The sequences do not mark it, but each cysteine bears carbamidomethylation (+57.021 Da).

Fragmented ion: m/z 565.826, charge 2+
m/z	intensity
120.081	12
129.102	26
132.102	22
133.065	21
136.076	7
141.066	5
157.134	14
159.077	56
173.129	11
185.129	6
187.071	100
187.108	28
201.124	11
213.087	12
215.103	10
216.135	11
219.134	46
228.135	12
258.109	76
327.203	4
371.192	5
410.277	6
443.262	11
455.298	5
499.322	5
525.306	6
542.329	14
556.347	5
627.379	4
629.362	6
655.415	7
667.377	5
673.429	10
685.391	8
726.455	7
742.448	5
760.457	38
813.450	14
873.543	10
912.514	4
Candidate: DAAISKVQVSL
Confidence: 99%
Modified residues: none | Observed mass: 1129.637 Da
Assignments: 132.10 y1+ | 157.13 internal AI-CO | 159.08 a2+ | 185.13 internal AI | 187.07 b2+ | 187.11 internal VS | 201.12 y2-H2O+ | 216.14 internal SK | 219.13 y2+ | 228.14 internal VQ | 258.11 b3+ | 327.20 internal VQV | 371.19 b4+ | 443.26 internal SKVQ | 455.30 internal KVQV | 655.42 y6-H2O+ | 667.38 b7-H2O+ | 673.43 y6+ | 685.39 b7+ | 742.45 y7-H2O+ | 760.46 y7+ | 813.45 b8+ | 873.54 y8+ | 912.51 b9+

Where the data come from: The protein sample was treated with Asp-N for digestion. Instrument: Orbitrap Exploris 480; fragmentation: HCD.